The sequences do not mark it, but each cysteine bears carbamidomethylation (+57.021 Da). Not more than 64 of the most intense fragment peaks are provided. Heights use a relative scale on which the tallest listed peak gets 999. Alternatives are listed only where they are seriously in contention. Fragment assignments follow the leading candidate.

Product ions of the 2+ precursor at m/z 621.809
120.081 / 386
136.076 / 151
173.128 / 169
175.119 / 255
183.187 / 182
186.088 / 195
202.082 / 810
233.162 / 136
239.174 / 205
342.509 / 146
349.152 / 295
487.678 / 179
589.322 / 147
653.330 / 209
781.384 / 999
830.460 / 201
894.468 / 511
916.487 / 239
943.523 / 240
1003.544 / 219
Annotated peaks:
120.08,immonium F
136.08,immonium Y
175.12,y1+
202.08,b2+
349.15,b3+
653.33,y5+
781.38,y7+
894.47,y8+
Call: SNFLGAYDSIR (confident, 99%)
Modifications: none; Theoretical neutral mass: 1241.6041 Da; Matched intensity: 62%; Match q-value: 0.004; Protein: Laminin subunit beta-2 (LAMB2, P55268); Position in protein: 1324-1334; Order not fixed by the main ion series: S1-N2, G5-A6, Y7-I10

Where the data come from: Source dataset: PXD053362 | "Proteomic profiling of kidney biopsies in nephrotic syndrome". Organism of origin: Homo sapiens. Conditions of this sample: material: laser-microdissected kidney biopsy tissue (FFPE); clinical group: idiopathic nephrotic syndrome. The peptides result from digestion with trypsin. Acquired on Orbitrap Exploris 480 with HCD.